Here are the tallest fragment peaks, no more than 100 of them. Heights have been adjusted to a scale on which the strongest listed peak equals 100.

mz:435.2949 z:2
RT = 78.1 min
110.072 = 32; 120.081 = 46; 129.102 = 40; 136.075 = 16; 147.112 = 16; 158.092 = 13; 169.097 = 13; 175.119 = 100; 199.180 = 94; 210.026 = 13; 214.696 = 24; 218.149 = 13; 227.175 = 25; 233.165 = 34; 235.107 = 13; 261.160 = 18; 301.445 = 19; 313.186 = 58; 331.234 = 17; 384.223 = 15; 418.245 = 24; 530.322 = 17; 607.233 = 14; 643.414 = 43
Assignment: LIIAQIAK
Confidence in the match: 80%
Runners-up: ILQAIALK 15%
Matched peaks for the first candidate: 199.180: a2, 313.186: internal IAQ, 643.414: y6, 129.102: y1-H2O, 227.175: b2, 331.234: y3, 147.112: y1, 384.223: internal AQIA, 218.149: y2

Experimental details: Biological source: Sus scrofa domesticus. The digest was prepared with trypsin. Precursors were fragmented using HCD; instrument: Q Exactive HF.